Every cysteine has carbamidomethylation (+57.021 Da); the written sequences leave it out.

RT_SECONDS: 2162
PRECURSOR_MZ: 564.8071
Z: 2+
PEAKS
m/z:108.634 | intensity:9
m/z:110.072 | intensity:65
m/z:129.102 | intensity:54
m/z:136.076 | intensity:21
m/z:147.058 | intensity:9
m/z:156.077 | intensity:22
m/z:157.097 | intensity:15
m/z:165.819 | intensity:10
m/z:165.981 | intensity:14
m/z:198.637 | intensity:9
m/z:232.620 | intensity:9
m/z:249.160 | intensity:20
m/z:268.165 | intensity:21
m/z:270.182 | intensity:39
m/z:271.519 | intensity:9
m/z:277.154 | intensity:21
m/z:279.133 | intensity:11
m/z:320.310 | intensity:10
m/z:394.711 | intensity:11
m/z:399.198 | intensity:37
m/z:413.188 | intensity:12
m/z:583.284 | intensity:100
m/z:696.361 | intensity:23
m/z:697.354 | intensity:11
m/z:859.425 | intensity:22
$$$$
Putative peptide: GVIYLPSHDK
Confidence in the match: 0.99
Modifications: none; Elemental formula: C52H81N13O15; Calculated mass: 1127.5975 Da; Precursor mass error: +1.9 ppm; Bonds covered: 5 of 9; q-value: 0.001; Precursor neutral mass: 1127.600 Da; Specificity: one end was not made by the enzyme; Residues whose order the peaks leave open: G1-V2, P6-S7, H8-K10
Fragment ions:
mz,ion
399.20,y3 +HDK
583.28,y5 +PS
696.36,y6 +L
859.43,y7 +Y
157.10,b2 +GV
270.18,b3 +I
129.10,a2
249.16,internal-IY-28
277.15,internal-IY
110.07,H immonium
136.08,Y immonium

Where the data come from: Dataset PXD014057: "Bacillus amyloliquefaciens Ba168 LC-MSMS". This one is from Bacillus amyloliquefaciens. Shotgun proteomic profiling of the secreted proteins of the biocontrol strain Bacillus amyloliquefaciens Ba168 to identify antimicrobial proteins active against apple blue mold (Penicillium expansum). A single culture supernatant protein sample was analysed; no comparative groups. Recorded for this sample: strain: Ba168 (CGMCC 6462); material: culture supernatant proteins; medium: inorganic nitrogen medium (glucose, ammonium sulfate); time: 72 h; extract: ammonium sulfate precipitate, tryptic digest. The digest was prepared with trypsin. MS used: Q Exactive.